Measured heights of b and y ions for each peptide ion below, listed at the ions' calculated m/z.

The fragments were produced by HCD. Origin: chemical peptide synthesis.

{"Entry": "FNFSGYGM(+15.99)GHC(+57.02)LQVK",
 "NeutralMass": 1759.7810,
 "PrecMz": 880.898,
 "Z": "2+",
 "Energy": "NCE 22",
 "masses": [147.113,246.181,262.119,374.240,409.187,487.324,496.219,633.292,647.354,676.808,716.304,750.342,758.311,807.364,807.845,841.435,988.470,1045.492,1114.441,1208.555,1265.577,1274.472,1352.609,1387.556,1499.677,1515.614,1614.683],
 "heights": [10,17,29,13,10,11,11,20,25,43,14,100,22,19,30,28,12,53,12,17,36,5,24,19,6,20,17],
 "assignment": ["y1+","y2+","b2+","y3+","b3+","y4+","b4+","y11++","y5+","y12++","b6+","y13++","b13++","y14++","b14++","y7+","y8+","y9+","b10+","y10+","y11+","b11+","y12+","b12+","y13+","b13+","b14+"]}

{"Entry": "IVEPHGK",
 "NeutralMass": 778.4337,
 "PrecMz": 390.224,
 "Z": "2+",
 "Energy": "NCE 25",
 "masses": [147.113,213.160,341.193,438.246,567.289,666.357],
 "heights": [12,44,40,67,94,100],
 "assignment": ["y1+","b2+","y3+","y4+","y5+","y6+"]}

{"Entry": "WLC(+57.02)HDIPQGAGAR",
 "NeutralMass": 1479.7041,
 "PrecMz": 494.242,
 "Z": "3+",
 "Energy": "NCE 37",
 "masses": [175.119,300.171,303.178,328.677,356.647,374.215,385.219,431.236,460.201,511.262,559.295,597.260,656.347,712.287,769.432,825.371,884.458],
 "heights": [45,7,15,19,5,14,3,100,5,3,51,2,64,39,7,14,7],
 "assignment": ["y1+","b2+","y3+","y7++","b5++","y4+","y8++","y5+","b3+","y10++","y6+","b4+","y7+","b5+","y8+","b6+","y9+"]}

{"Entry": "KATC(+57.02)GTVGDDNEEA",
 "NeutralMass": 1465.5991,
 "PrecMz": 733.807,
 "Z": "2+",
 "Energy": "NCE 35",
 "masses": [200.139,219.098,301.187,348.140,461.218,518.239,560.240,619.287,624.762,692.237,718.355,749.258,775.377,890.404,1005.431,1119.474,1248.516],
 "heights": [13,18,14,3,13,11,10,26,51,4,100,16,37,19,44,32,30],
 "assignment": ["b2+","y2+","b3+","y3+","b4+","b5+","b11++","b6+","b12++","y6+","b7+","y7+","b8+","b9+","b10+","b11+","b12+"]}

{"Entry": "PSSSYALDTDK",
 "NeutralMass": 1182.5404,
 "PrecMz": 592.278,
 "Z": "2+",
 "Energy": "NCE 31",
 "masses": [147.113,185.092,262.140,272.124,359.156,363.187,478.214,522.219,591.298,593.257,662.336,706.341,821.368,825.399,912.431,922.415,999.463,1037.442,1086.495],
 "heights": [10,41,10,9,6,25,23,3,24,6,36,3,5,30,32,2,85,3,100],
 "assignment": ["y1+","b2+","y2+","b3+","b4+","y3+","y4+","b5+","y5+","b6+","y6+","b7+","b8+","y7+","y8+","b9+","y9+","b10+","y10+"]}